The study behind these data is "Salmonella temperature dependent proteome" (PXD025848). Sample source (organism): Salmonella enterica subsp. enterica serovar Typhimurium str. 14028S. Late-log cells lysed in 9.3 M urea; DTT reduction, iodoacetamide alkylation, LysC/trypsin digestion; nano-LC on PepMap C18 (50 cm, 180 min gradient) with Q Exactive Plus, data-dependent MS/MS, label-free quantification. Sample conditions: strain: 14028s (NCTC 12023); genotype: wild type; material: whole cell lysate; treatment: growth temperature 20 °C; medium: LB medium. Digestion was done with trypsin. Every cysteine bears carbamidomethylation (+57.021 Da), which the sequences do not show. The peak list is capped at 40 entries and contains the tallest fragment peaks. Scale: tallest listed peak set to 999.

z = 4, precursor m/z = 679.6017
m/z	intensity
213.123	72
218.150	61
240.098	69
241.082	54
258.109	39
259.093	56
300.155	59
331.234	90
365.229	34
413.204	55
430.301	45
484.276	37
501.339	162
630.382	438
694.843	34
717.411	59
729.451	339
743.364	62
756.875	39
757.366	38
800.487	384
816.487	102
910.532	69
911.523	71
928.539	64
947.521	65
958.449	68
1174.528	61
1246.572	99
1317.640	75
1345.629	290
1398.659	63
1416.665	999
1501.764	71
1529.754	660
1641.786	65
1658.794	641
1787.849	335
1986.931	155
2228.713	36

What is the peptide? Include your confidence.
- NKELMDNMRNVALEEQAVEAVLAK (near certain, 98%)

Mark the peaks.
| m/z | ion |
|---|---|
| 218.150 | y2 |
| 240.098 | int EQ-H2O |
| 241.082 | int EE-H2O |
| 258.109 | int EQ |
| 259.093 | int EE |
| 300.155 | int AVE |
| 331.234 | y3 |
| 365.229 | y7++ |
| 430.301 | y4 |
| 501.339 | y5 |
| 630.382 | y6 |
| 729.451 | y7 |
| 756.875 | b13-NH3++ |
| 800.487 | y8 |
| 910.532 | y9-H2O |
| 911.523 | y9-NH3 |
| 928.539 | y9 |
| 958.449 | b16++ |
| 1246.572 | b10 |
| 1317.640 | a11 |
| 1345.629 | b11 |
| 1398.659 | b12-H2O |
| 1416.665 | b12 |
| 1501.764 | a13 |
| 1529.754 | b13 |
| 1641.786 | b14-NH3 |
| 1658.794 | b14 |
| 1787.849 | b15 |
| 1986.931 | b17 |